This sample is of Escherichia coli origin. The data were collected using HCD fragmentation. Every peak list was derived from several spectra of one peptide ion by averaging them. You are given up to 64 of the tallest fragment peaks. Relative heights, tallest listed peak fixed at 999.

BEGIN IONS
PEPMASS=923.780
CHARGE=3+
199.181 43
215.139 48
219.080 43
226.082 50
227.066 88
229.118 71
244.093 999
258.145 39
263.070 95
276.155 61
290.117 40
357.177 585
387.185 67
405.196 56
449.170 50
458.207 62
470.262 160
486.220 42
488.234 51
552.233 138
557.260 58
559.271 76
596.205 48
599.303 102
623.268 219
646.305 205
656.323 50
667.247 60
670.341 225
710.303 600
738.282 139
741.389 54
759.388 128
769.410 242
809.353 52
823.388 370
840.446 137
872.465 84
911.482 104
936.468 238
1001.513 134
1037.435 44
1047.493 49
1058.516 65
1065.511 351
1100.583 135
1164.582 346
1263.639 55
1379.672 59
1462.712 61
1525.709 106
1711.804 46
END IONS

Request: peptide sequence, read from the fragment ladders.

The 3+ precursor ion, m/z 923.780, has neutral mass 2768.318 Da.

y ladder (C-terminus first), start = water + proton (19.018):
y2 276.155: +257.137 = a gap that could be E + K, or R + T
y3 405.196: +129.041 = E
y4 552.233: +147.037 = M(+15.99)
y5 623.268: +71.035 = A
y6 710.303: +87.035 = S
y7 823.388: +113.085 = L/I
y8 936.468: +113.080 = L/I
y9 1065.511: +129.043 = E
y10 1164.582: +99.071 = V
y11 1263.639: +99.057 = V
y13 1525.709: +262.070 = a gap that could be D + M(+15.99), or M + M
y? 1711.804: +186.095 = a gap that could be W, or S + V
Remainder from the last y ion to MH+: 1057.52 = residues not identified by this step

b series, read from the N-terminus, beginning at a proton (1.007):
b2 244.093: +243.086 = a gap that could be D + Q, or E + N, or G + W
b3 357.177: +113.084 = L/I
b4 470.262: +113.085 = L/I
b5 599.303: +129.041 = E
b6 670.341: +71.038 = A
b7 769.410: +99.069 = V
b8 840.446: +71.036 = A
b9 911.482: +71.036 = A
b10 1058.516: +147.034 = M(+15.99)

Partial sequence: <243.086>LLEAVAAM[Oxidation]<186.095><262.070>VVELLSAM[Oxidation]E<257.137>. Any L could be I.

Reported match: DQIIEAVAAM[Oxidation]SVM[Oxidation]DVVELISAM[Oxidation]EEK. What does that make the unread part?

DQ weighs 243.086, for the gap of 243.086.
SV weighs 186.100, for the gap of 186.095.
M[Oxidation]D weighs 262.062, for the gap of 262.070.
EK weighs 257.138, for the gap of 257.137.
Its calculated mass is 2768.317 Da, and the precursor gives 2768.318.

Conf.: near certain, 99%
Peak labels: 244.093 [b(2)]; 710.303 [y(6)]; 357.177 [b(3)]; 823.388 [y(7)]; 1065.511 [y(9)]; 1164.582 [y(10)]; 769.410 [b(7)]; 936.468 [y(8)]; 670.341 [b(6)]; 623.268 [y(5)]; 646.305 [y(6)-64]; 470.262 [b(4)]; 552.233 [y(4)]; 840.446 [b(8)]; 1100.583 [y(10)-64]; 1001.513 [y(9)-64]; 759.388 [y(7)-64]; 1525.709 [y(13)]; 911.482 [b(9)]; 599.303 [b(5)]; 263.070 [internal M[Oxidation]D]; 227.066 [b(2)-17]; 872.465 [y(8)-64]; 559.271 [y(5)-64]; 229.118 [internal VE]; 387.185 [y(3)-18]; 1058.516 [b(10)]; 276.155 [y(2)]; 405.196 [y(3)]; 1263.639 [y(11)]; 488.234 [y(4)-64]; 226.082 [b(2)-18]; 449.170 [internal SVM[Oxidation]D]; 1047.493 [y(9)-18]; 1711.804 [y(15)]; 219.080 [internal AM[Oxidation]]; 290.117 [internal AAM[Oxidation]]; 258.145 [y(2)-18]